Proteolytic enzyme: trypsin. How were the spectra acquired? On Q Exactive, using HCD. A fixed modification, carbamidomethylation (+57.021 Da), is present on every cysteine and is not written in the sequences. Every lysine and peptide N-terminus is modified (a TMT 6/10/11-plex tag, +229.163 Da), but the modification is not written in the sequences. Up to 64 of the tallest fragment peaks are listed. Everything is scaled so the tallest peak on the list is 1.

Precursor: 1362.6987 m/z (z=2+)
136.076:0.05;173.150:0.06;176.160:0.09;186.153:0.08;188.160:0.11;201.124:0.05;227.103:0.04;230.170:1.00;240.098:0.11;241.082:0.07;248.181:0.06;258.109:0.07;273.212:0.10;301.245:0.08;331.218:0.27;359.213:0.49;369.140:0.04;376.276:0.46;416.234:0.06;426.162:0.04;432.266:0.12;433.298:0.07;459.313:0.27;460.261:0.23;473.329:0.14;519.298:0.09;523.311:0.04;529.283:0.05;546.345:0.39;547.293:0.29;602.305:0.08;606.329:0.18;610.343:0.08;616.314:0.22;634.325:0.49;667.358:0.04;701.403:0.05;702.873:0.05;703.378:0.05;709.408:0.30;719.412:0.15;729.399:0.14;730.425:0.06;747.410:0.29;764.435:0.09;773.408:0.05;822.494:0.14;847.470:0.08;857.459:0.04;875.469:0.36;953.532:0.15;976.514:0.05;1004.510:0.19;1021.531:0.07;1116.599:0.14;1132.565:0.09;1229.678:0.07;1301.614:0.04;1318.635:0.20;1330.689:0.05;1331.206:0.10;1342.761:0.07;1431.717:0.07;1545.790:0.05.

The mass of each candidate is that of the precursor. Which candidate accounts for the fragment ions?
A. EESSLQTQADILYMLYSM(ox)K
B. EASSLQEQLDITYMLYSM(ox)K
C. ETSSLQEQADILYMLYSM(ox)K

C fits best. Match counts for b and y ions: 9 for A, 7 for B and 14 for C.

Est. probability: 0.99
Interpreted peaks:
mz,ion
136.076,imm. Y
201.124,internal-SL
230.170,tag ion
240.098,internal-QE-H2O
258.109,internal-QE
331.218,a1
359.213,b1
376.276,y1
432.266,a2
459.313,y2-CH4SO
460.261,b2
519.298,a3
523.311,y2
529.283,b3-H2O
546.345,y3-CH4SO
547.293,b3
606.329,a4
610.343,y3
616.314,b4-H2O
634.325,b4
709.408,y4-CH4SO
719.412,a5
729.399,b5-H2O
747.410,b5
773.408,y4
822.494,y5-CH4SO
847.470,a6
857.459,b6-H2O
875.469,b6
953.532,y6-CH4SO
976.514,a7
1004.510,b7
1116.599,y7-CH4SO
1132.565,b8
1229.678,y8-CH4SO
1301.614,b10-NH3
1318.635,b10
1342.761,y9-CH4SO
1431.717,b11